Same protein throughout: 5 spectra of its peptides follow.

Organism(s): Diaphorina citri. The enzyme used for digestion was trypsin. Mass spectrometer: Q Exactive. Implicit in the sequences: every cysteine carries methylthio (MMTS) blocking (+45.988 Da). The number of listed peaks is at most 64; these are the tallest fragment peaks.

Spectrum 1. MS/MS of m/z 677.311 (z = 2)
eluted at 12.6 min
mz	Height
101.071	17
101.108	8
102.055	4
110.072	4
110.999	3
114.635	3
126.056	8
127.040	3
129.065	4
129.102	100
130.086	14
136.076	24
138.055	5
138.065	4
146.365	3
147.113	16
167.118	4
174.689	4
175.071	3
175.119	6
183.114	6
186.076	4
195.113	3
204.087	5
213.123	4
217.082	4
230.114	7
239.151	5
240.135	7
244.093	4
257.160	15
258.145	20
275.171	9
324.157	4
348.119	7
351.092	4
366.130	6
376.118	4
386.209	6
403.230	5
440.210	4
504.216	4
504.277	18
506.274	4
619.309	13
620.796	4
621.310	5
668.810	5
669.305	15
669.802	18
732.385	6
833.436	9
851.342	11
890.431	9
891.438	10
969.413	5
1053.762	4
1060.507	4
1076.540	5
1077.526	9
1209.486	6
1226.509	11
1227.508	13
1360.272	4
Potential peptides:
1. KCNETLDTQQK | secure, 99%
Fragment assignments: 101.071 is Q immonium, 101.108 is a(1), 102.055 is E immonium, 129.102 is y(1)-H2O, 130.086 is y(1)-NH3, 147.113 is y(1), 257.160 is y(2)-H2O, 258.145 is y(2)-NH3, 275.171 is y(2), 386.209 is y(3)-NH3, 403.230 is y(3), 504.277 is y(4), 619.309 is y(5), 732.385 is y(6), 833.436 is y(7)

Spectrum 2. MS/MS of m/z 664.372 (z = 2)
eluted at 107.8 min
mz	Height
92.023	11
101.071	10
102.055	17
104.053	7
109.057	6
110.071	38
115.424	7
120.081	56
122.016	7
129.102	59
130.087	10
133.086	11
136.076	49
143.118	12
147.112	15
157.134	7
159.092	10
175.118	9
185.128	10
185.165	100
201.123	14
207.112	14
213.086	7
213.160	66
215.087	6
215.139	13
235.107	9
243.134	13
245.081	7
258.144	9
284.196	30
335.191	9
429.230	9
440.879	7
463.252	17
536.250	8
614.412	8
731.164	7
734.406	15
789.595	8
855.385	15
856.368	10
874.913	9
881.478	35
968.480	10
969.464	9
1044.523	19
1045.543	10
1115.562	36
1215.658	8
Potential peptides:
1. VIAYFATVGASTK | probable, 90%
Fragment assignments: 120.081 is F immonium, 129.102 is y(1)-H2O, 130.087 is y(1)-NH3, 136.076 is Y immonium, 147.112 is y(1), 157.134 is int(IA-CO), 185.128 is int(IA), 185.165 is a(2), 201.123 is int(TV), 207.112 is int(AY-CO), 213.160 is b(2), 235.107 is int(AY), 258.144 is int(TVG), 284.196 is b(3), 335.191 is y(3), 463.252 is y(5), 734.406 is y(8), 881.478 is y(9), 1044.523 is y(10), 1115.562 is y(11)

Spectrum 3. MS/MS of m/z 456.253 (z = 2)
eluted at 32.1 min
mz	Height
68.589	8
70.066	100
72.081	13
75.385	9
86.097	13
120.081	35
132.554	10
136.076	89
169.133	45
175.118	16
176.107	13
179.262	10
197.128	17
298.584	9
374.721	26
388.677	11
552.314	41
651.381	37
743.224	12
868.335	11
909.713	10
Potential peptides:
1. YPVYTLR | secure, 99%
Fragment assignments: 70.066 is P immonium, 72.081 is V immonium, 86.097 is L/I immonium, 136.076 is Y immonium, 169.133 is int(PV-CO), 175.118 is y(1), 197.128 is int(PV), 374.721 is y(6)++, 552.314 is y(4), 651.381 is y(5)

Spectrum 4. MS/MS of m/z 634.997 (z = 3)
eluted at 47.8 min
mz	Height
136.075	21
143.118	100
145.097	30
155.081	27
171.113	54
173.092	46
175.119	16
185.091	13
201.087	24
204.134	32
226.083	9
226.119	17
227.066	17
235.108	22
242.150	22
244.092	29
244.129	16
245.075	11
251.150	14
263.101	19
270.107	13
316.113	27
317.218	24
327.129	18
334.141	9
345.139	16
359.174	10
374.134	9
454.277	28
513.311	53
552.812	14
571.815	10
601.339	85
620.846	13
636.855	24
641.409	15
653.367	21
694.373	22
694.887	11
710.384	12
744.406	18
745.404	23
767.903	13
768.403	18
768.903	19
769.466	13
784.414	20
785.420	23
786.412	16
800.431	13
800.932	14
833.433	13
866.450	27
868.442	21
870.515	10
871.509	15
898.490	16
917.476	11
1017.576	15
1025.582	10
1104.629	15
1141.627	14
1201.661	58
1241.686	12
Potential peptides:
1. ATDQTFVDKLMAQHLGK | secure, 99%
Fragment assignments: 145.097 is a(2), 155.081 is b(2)-H2O, 173.092 is b(2), 204.134 is y(2), 270.107 is b(3)-H2O, 317.218 is y(3), 454.277 is y(4), 653.367 is y(6), 744.406 is y(13)++, 784.414 is y(7)

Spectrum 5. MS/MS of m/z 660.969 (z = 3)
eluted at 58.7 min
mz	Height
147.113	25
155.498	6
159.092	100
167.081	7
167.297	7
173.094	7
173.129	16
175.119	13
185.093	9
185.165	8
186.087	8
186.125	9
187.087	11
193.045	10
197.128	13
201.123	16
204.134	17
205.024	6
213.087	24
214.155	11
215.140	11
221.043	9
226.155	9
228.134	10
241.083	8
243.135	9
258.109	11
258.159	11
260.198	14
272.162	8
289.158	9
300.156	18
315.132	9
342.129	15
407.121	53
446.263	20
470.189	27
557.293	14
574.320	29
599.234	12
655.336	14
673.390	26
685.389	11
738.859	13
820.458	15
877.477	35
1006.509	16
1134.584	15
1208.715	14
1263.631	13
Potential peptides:
1. ACWVPDEQEGFVQGEIK | secure, 99%
Fragment assignments: 147.113 is y(1), 159.092 is W immonium, 185.093 is int(PD-CO), 186.087 is int(QG), 193.045 is a(2), 197.128 is int(VP), 213.087 is int(PD), 215.140 is int(EI-CO), 221.043 is b(2), 228.134 is int(VQ), 243.135 is int(EI), 258.109 is int(EQ), 260.198 is y(2), 300.156 is int(GEI), 315.132 is int(QEG), 342.129 is int(PDE), 407.121 is b(3), 446.263 is y(4), 470.189 is int(PDEQ), 557.293 is y(5)-NH3, 574.320 is y(5), 599.234 is int(PDEQE), 673.390 is y(6), 820.458 is y(7), 877.477 is y(8), 1006.509 is y(9), 1134.584 is y(10), 1263.631 is y(11)

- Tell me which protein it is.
  Myosin heavy chain, muscle-like isoform X2 (LOC103524328, A0A3Q0JLG5).

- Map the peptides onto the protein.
  ACWVPDEQEGFVQGEIK (38-54), YPVYTLR (133-139), VIAYFATVGASTK (193-205), KCNETLDTQQK (442-452), ATDQTFVDKLMAQHLGK (543-559).

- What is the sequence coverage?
  The sequence coverage is 65 of 642 residues, equal to 10%.